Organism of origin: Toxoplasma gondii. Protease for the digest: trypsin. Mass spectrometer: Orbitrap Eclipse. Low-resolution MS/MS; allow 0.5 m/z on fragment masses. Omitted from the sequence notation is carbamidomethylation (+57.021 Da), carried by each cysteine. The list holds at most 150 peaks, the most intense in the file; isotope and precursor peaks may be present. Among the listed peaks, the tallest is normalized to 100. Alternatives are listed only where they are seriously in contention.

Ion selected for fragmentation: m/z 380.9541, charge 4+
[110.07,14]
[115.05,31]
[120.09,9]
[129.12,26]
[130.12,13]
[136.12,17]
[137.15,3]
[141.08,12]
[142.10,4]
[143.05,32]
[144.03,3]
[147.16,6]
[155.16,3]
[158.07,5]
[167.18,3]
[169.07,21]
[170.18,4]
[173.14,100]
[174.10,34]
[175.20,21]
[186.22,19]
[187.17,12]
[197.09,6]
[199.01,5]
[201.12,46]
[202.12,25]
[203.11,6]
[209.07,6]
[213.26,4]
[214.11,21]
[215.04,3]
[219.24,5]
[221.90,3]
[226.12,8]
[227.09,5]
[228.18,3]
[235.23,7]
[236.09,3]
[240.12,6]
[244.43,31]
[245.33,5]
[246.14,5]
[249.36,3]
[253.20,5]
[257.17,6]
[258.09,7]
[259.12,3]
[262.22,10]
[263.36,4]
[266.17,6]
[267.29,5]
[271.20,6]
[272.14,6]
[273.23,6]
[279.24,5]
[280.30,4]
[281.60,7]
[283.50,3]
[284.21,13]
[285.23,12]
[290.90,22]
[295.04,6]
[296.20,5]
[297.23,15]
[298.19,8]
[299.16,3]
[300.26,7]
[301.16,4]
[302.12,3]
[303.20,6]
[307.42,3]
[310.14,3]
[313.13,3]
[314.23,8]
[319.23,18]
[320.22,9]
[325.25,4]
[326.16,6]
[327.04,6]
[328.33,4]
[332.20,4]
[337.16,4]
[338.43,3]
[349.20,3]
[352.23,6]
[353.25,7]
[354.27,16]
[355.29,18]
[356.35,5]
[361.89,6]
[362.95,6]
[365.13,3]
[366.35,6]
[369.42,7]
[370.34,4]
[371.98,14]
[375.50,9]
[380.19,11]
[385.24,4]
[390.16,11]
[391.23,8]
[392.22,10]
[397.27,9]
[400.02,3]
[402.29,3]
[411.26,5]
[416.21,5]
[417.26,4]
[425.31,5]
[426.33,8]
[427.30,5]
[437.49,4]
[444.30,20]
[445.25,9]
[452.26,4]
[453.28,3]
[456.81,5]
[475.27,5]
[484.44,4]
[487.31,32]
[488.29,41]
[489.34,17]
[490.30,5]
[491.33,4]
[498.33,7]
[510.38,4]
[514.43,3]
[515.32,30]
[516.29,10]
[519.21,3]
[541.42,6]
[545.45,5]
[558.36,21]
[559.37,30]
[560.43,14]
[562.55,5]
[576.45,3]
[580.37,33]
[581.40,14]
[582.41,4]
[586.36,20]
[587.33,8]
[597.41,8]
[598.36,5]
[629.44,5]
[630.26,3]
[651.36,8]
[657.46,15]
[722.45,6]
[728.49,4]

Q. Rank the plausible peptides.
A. GRTEAAAAAAAPQAHK
Match probability: 99%
Alternative assignments: -

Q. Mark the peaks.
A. 147.16: y1+ +K | 284.21: y2+ +H | 355.29: y3+ +A | 580.37: y5+ +PQ | 290.90: y5++ | 722.45: y7+ +AA | 397.27: y8++ +A | 214.11: b2+ +GR | 444.30: b4+ +TE | 515.32: b5+ +A | 586.36: b6+ +A | 657.46: b7+ +A | 728.49: b8+ +A | 129.12: y1-H2O+ | 297.23: b3-H2O+ | 186.22: a2+ | 487.31: a5+ | 558.36: a6+ | 110.07: imm H | 356.35: y3+ M+1 | 516.29: b5+ M+1 | 581.40: y5+ M+1 | 587.33: b6+ M+1

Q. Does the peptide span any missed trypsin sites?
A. Missed cleavages: 1; C-terminal to R2.

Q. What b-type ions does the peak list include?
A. b2, b4, b5, b6, b7 and b8.

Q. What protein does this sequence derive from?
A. Minor histocompatibility antigen h13, putative (TGME49_237150, S8GDV7), residues 2 to 17.